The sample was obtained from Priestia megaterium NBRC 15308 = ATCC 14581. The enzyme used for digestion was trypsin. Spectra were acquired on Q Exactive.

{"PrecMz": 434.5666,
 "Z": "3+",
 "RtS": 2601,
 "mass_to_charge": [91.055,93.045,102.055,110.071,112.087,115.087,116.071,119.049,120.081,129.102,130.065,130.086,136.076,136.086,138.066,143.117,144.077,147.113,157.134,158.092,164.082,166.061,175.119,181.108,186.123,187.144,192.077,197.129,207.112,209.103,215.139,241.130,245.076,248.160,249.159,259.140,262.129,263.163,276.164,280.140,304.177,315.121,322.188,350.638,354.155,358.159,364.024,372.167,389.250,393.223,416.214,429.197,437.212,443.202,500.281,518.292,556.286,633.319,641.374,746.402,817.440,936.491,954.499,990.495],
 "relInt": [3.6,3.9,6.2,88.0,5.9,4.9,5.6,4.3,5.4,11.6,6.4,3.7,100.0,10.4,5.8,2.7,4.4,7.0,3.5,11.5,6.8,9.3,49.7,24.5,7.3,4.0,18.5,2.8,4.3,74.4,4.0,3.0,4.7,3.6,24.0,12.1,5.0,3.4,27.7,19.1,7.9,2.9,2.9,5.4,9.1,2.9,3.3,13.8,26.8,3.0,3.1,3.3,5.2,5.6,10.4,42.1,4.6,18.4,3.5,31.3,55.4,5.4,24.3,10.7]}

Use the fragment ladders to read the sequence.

Neutral precursor mass: 1300.678 Da, from m/z 434.5666 at charge 3+.

y ions: C-terminus first, starting mass water plus a proton (19.018):
y1 175.119: +156.101 = R
y2 276.164: +101.045 = T
y3 389.250: +113.086 = L/I
y4 518.292: +129.042 = E
y5 633.319: +115.027 = D
y6 746.402: +113.083 = L/I
y7 817.440: +71.038 = A
y8 954.499: +137.059 = H
Intact peptide (MH+) less the final y ion: 347.19 = a gap, not read here

From these steps alone: <gap 347.19>HALDELTR. L is written for L/I.

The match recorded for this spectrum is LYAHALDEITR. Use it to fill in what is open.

347.19 Da is LYA, whose residues add up to 347.185.
Total: 1300.678 Da calculated, 1300.678 Da from the precursor.

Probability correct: 99%
Annotated peaks: 136.076 imm Y, 110.071 imm H, 209.103 int(AH), 817.440 y7, 175.119 y1, 518.292 y4, 746.402 y6, 276.164 y2, 389.250 y3, 181.108 int(AH-CO), 954.499 y8, 249.159 a2, 280.140 int(AHA), 633.319 y5, 372.167 int(YAH), 158.092 y1-NH3, 500.281 y4-H2O, 186.123 y3-H2O(2+), 102.055 imm E, 112.087 imm R-NH3, 443.202 int(YAHA), 936.491 y8-H2O, 437.212 int(HALD), 245.076 int(DE), 556.286 b5, 215.139 int(IT), 187.144 int(IT-CO), 429.197 int(ALDE), 393.223 int(AHAL), 322.188 int(HAL), 358.159 int(LDE), 197.129 int(IT-H2O)